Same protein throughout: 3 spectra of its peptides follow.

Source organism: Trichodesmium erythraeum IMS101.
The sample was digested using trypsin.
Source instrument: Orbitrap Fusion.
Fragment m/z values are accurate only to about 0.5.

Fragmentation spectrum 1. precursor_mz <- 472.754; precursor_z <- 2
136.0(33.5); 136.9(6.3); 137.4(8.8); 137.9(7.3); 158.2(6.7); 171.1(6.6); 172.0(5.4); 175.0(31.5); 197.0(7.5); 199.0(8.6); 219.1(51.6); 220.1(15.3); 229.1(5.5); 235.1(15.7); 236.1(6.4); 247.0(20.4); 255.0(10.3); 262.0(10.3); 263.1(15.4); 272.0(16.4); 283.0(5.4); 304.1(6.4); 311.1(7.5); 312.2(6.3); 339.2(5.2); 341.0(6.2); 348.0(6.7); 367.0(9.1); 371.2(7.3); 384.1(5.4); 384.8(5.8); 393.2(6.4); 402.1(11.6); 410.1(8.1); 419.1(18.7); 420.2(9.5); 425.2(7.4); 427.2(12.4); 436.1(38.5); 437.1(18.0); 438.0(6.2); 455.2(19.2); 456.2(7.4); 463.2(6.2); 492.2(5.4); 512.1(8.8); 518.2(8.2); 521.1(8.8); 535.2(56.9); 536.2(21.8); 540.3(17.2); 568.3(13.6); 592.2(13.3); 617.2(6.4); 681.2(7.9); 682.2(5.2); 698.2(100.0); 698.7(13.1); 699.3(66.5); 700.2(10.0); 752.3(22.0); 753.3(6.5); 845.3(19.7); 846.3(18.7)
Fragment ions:
175.0,y1
436.1,y3
535.2,y4
698.2,y5
845.3,y6
247.0,b2
410.1,b3
272.0,y2-17
419.1,y3-17
518.2,y4-17
681.2,y5-17
229.1,b2-18
752.3,b6-18
219.1,a2
136.0,immonium Y
536.2,y4 isotope
Plausible peptides:
1) VFYVFNR - near certain, 99%

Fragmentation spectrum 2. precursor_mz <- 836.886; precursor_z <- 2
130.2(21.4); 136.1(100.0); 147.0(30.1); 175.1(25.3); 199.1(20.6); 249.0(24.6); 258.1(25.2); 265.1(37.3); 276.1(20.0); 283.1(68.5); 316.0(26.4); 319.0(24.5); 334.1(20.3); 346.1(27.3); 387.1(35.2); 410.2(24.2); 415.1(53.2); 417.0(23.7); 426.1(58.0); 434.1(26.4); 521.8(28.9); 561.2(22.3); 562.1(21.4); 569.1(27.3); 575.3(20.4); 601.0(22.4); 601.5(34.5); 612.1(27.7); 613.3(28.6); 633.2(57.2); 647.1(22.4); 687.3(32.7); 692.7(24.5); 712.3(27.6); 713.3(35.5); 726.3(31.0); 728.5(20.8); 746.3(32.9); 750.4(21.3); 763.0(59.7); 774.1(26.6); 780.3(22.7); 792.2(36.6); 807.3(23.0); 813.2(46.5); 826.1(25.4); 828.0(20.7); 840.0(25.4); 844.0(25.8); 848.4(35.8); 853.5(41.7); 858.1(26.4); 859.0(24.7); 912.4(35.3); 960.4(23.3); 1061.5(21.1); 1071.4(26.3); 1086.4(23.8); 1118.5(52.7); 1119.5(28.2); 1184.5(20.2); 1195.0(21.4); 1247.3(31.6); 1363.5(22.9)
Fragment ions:
175.1,y1
613.3,y4
726.3,y5
813.2,y6
960.4,y7
1061.5,y8
1118.5,y9
426.1,b3
612.1,b5
713.3,b6
283.1,a2
828.0,p-18^2
136.1,immonium Y
1119.5,y9 isotope
Plausible peptides:
1) FYDEGTFSIYQFR - near certain, 99%

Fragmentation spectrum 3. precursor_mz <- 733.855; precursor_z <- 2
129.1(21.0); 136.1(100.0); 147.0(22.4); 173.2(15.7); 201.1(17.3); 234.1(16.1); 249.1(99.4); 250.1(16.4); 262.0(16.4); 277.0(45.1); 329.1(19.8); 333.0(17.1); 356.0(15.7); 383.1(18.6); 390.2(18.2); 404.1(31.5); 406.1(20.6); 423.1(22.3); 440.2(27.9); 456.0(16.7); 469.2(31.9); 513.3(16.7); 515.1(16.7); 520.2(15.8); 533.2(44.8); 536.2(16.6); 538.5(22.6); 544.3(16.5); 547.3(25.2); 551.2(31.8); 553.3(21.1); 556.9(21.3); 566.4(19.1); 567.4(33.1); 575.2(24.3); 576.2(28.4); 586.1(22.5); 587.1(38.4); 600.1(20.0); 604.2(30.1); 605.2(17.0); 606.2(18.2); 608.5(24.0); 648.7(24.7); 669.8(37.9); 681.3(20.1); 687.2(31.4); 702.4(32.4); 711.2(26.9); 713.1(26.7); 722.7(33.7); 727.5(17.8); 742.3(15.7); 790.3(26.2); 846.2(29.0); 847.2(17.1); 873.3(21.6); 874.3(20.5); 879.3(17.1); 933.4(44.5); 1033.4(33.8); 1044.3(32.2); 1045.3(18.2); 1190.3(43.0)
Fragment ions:
147.0,y1
333.0,y3
404.1,y4
533.2,y5
604.2,y6
933.4,y9
1190.3,y11
277.0,b2
406.1,b3
129.1,y1-18
515.1,y5-18
586.1,y6-18
249.1,a2
846.2,y8 or b7-17
Plausible peptides:
1) YLEQSLEAEAGEK - near certain, 99%

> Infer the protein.
Dynamin N-terminal domain-containing protein (Tery_4018, Q10XI8).

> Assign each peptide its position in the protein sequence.
VFYVFNR (289-295), FYDEGTFSIYQFR (647-659), YLEQSLEAEAGEK (734-746).

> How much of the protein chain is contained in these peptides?
33 of 814 residues covered (4%).